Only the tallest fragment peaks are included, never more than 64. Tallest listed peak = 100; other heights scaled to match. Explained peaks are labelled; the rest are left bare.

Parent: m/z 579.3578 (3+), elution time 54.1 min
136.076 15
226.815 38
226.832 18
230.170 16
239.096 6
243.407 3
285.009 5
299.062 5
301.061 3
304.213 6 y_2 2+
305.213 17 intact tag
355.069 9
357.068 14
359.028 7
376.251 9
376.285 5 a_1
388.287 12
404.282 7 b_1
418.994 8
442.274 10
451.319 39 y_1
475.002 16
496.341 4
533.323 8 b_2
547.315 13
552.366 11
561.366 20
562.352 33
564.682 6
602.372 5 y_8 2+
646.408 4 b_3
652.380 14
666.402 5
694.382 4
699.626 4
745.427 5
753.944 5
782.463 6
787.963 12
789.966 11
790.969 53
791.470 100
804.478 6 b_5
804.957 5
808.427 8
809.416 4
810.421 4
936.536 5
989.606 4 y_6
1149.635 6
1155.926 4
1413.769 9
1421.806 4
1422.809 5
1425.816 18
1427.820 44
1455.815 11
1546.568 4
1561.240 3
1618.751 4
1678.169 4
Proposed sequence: [TMTpro]-VEITGPVERK[TMTpro] 90%
Modifications: a TMTpro tag on the N-terminus and a TMTpro tag on K10
Molecular formula: C65[13C]14H136N16[15N]4O22
Calculated mass: 1735.0489 Da
Precursor mass error: +1.5 ppm
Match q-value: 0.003
Order not fixed by the main ion series: P6-E8

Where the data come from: The digest was prepared with trypsin. MS instrument: Orbitrap Fusion Lumos.